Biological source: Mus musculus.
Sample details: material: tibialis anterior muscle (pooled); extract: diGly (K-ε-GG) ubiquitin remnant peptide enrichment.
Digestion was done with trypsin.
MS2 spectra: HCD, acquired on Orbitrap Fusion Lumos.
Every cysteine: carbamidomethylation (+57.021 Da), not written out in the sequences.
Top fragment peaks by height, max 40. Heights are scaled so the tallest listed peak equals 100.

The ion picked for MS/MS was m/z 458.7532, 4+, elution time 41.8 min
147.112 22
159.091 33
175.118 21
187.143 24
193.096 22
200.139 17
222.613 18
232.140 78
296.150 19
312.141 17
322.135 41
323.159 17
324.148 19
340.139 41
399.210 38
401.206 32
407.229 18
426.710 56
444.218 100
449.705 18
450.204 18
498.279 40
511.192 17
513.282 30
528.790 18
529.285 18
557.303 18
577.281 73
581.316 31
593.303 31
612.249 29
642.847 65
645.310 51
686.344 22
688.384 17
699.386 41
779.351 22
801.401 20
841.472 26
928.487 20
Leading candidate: ITGYIVEKK[+114.0429]ELPDGR (fair, 75%); or ITGYIVEK[+114.0429]KELPDGR (speculative, 25%)
Source protein: Titin (Ttn, A2ASS6); Residues: 24259-24273; Taxon: Mus musculus; Precursor neutral mass: 1830.984 Da
Matched peaks under the best match:
- 175.118: y1+
- 187.143: a2+
- 222.613: y4++
- 232.140: y2+
- 444.218: y4+
- 528.790: y8++
- 557.303: y5+
- 642.847: y10++
- 686.344: y6+
- 699.386: y11++
- 928.487: y7+